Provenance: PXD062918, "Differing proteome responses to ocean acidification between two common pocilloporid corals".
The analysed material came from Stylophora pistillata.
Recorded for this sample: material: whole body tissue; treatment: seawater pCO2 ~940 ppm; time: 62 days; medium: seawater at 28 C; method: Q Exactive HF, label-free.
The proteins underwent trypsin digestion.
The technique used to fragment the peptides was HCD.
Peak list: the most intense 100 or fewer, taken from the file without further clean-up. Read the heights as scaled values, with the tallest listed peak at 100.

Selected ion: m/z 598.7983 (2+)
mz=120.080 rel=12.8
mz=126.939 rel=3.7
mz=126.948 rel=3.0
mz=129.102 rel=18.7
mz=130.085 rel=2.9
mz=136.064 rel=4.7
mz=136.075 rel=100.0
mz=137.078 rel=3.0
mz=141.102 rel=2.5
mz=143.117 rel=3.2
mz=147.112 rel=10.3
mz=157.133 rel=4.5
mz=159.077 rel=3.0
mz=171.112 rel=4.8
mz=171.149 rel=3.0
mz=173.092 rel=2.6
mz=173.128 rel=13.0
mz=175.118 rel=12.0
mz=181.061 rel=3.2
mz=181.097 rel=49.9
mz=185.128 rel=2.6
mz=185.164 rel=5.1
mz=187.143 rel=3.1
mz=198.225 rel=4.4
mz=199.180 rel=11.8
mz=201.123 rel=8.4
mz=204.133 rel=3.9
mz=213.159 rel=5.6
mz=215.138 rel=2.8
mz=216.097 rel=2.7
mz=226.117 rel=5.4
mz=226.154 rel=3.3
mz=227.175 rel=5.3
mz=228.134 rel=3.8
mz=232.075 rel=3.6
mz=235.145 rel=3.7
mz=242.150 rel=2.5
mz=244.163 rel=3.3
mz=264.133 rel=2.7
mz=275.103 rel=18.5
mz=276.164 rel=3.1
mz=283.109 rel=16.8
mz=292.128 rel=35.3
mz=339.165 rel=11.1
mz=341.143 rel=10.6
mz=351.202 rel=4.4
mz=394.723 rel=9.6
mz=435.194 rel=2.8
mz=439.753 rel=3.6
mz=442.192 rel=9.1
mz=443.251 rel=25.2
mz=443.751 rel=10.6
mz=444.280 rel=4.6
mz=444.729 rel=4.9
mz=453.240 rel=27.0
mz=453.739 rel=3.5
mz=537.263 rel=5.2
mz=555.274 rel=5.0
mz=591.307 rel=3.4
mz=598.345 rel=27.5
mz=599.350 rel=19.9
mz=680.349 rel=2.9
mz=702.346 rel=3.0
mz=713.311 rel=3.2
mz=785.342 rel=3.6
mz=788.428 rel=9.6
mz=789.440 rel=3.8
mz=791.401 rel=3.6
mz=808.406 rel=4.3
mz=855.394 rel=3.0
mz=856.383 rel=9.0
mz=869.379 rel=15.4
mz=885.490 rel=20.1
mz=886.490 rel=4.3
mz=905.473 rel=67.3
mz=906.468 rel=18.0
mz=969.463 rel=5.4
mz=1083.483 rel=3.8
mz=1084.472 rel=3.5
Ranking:
#1 YQPQDTIFGK (90%)
Mods: none | Formula: C55H81N13O17 | Error: -4.4 ppm | Explained intensity: 46% | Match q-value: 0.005 | From protein: Histidine triad nucleotide-binding protein 1 (HINT1, A0A2B4RB03) | Residues: 58-67 | Organism: Stylophora pistillata | Order not fixed by the main ion series: Y1-Q2, D5-I7
Fragment assignments: y1 = 147.112; y2 = 204.133; y3 = 351.202; y6 = 680.349; y7 = 808.406; y8 = 905.473; y8^2 = 453.240; b2 = 292.128; y1-H2O = 129.102; y1-NH3 = 130.085; y7-NH3 = 791.401; y8-NH3^2 = 444.729; b2-NH3 = 275.103; a2 = 264.133; int. TI-CO = 187.143; int. TI = 215.138; int. QP = 226.117; int. PQD = 341.143; int. PQDT = 442.192; int. PQDTI = 555.274; int. PQDTIF = 702.346; imm. F = 120.080; imm. Y = 136.075; imm. Y+i = 137.078; y8^2+i = 453.739